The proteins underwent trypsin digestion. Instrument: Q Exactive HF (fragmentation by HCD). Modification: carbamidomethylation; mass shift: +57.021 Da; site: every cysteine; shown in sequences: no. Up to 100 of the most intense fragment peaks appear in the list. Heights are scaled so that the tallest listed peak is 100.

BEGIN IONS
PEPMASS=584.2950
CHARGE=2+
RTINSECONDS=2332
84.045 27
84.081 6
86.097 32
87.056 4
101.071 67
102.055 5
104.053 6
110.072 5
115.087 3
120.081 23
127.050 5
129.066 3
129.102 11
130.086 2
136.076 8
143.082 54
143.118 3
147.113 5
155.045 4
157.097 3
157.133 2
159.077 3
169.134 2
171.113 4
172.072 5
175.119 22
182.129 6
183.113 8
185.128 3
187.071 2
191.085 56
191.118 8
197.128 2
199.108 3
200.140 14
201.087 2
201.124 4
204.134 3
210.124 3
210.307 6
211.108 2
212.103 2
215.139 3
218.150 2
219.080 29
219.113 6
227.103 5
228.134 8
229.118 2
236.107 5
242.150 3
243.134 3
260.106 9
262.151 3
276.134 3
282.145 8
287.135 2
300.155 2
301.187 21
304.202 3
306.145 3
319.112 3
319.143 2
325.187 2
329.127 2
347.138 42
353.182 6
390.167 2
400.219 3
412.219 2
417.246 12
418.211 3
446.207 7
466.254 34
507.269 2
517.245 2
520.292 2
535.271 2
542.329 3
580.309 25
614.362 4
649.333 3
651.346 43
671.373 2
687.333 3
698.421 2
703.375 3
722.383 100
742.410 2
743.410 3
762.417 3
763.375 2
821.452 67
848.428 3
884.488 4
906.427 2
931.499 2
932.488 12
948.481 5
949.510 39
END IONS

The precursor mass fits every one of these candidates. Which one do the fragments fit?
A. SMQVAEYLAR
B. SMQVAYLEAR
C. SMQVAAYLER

C - SMQVAAYLER. The b and y ions that match come to 9 for A, 9 for B and 11 for C.

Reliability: 0.99
Identified fragments:
m/z 84.045: imm(E-H2O)
m/z 86.097: imm(L/I)
m/z 101.071: imm(Q)
m/z 102.055: imm(E)
m/z 104.053: imm(M)
m/z 115.087: int AA-CO
m/z 136.076: imm(Y)
m/z 143.082: int AA
m/z 143.118: int VA-CO
m/z 171.113: int VA
m/z 175.119: y1
m/z 191.085: a2
m/z 200.140: int QV-CO
m/z 215.139: int LE-CO
m/z 219.080: b2
m/z 228.134: int QV
m/z 242.150: int VAA
m/z 243.134: int LE
m/z 260.106: int MQ
m/z 287.135: y2-NH3
m/z 306.145: int AAY
m/z 319.143: a3
m/z 329.127: b3-H2O
m/z 347.138: b3
m/z 353.182: y6-NH3²⁺
m/z 400.219: y3-NH3
m/z 417.246: y3
m/z 418.211: a4
m/z 446.207: b4
m/z 466.254: y8-H2O²⁺
m/z 517.245: b5
m/z 580.309: y4
m/z 651.346: y5
m/z 722.383: y6
m/z 821.452: y7
m/z 931.499: y8-H2O
m/z 932.488: y8-NH3
m/z 949.510: y8